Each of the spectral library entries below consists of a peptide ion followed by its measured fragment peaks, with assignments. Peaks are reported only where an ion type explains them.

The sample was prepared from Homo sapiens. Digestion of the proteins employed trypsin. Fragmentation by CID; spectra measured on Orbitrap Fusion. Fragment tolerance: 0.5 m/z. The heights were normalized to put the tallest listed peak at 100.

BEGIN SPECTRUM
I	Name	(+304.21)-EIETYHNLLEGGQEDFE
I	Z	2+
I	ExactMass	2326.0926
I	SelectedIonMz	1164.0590
649.36[16] <y5-H2O>
652.89[8] <b8++>
676.39[8] <b3>
709.44[10] <b9++>
763.32[8] <y7-H2O>
773.98[13] <b10++>
777.52[6] <b4>
781.26[8] <y7>
831.09[6] <b12++>
894.99[19] <b13++>
910.40[8] <y8>
940.57[16] <b5>
950.67[6] <b14-H2O++>
959.57[21] <b14++>
1017.10[100] <b15++>
1023.44[12] <y9>
1077.54[20] <b6>
1090.68[49] <b16++>
1155.26[12] <prec-H2O++>
1191.67[16] <b7>
1192.67[7] <b7 isotope>
1304.74[31] <b8>
1387.68[9] <y12>
1417.80[37] <b9>
1546.83[42] <b10>
1547.82[14] <b10 isotope>
1603.86[7] <b11>
1651.74[9] <y14>
END SPECTRUM
Conf.: 99%